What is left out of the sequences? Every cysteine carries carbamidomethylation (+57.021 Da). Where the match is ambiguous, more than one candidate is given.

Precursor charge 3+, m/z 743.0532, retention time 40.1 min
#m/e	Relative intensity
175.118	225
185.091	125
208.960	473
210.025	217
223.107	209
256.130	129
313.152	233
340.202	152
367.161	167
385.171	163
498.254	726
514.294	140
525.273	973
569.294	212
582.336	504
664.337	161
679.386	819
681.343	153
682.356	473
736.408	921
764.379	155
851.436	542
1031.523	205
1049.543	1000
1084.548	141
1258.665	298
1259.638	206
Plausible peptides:
1) ALPASELPSPSQPTDGPPPVNR (0.90)
PTMs: none; Monoisotopic mass: 2226.1281 Da; Matched intensity: 76%; Protein: Ribonuclease D (RAM_13420, A0A9R0U7Z0); Residues: 301-322; Species: Amycolatopsis mediterranei
Interpreted peaks: {"y1": 175.118, "internal PS": 185.091, "internal PAS": 256.130, "internal PSQ": 313.152, "y6^2+": 340.202, "internal DGPP": 367.161, "internal PASE": 385.171, "internal PASEL": 498.254, "y10^2+": 525.273, "b6": 569.294, "y5": 582.336, "y6": 679.386, "y13^2+": 681.343, "y7": 736.408, "y15-H2O^2+": 764.379, "y8": 851.436, "y10-H2O": 1031.523, "y10": 1049.543}

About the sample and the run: Sampled organism(s): Amycolatopsis mediterranei S699. The sample: material: cells. Digestion of the proteins employed trypsin. Instrument = Q Exactive.